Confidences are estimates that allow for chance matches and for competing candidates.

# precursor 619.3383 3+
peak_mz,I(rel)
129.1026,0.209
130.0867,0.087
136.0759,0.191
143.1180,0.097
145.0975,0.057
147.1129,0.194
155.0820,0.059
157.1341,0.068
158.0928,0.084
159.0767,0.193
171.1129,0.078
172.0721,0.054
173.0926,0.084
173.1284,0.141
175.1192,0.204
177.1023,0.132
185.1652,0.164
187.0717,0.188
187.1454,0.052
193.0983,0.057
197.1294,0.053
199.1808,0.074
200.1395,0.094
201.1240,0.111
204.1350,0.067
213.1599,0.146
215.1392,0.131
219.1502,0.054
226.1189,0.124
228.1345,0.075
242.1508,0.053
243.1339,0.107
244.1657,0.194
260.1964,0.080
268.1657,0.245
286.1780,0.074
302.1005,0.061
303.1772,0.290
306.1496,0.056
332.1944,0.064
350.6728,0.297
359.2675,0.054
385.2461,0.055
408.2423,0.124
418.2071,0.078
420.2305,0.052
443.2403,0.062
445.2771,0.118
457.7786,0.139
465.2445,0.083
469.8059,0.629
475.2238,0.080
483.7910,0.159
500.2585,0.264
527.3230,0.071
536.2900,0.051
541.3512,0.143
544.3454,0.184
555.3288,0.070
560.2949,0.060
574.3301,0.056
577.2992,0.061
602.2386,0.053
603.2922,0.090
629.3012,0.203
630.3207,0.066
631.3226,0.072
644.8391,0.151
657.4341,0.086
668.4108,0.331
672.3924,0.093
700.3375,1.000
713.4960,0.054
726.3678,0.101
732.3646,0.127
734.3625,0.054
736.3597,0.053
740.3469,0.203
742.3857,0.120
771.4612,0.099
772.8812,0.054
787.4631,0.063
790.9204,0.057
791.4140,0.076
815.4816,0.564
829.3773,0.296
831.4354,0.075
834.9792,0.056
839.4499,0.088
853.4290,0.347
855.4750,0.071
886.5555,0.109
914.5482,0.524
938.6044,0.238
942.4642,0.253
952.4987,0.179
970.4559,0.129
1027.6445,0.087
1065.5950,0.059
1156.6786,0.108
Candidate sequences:
- RLPSTLFVIEPQGDQR 99%
Explained intensity: 34% | Bond coverage: 11 of 15 | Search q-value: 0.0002 | Measured neutral mass: 1854.993 Da
Labelled peaks: 158.09 = y1-NH3, 175.12 = y1, 303.18 = y2, 350.67 = y6^2, 408.24 = b7^2, 418.21 = y3, 457.78 = b8^2, 475.22 = y4, 555.33 = b5, 603.29 = y5, 668.41 = b6, 700.34 = y6, 815.48 = b7, 829.38 = y7, 886.56 = a8, 914.55 = b8, 942.46 = y8, 1027.64 = b9, 1156.68 = b10

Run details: The sample: organism: Synechococcus; treatment: cyanophage infection. Peptides were produced with trypsin as the protease. Spectra were recorded on Q Exactive using HCD fragmentation.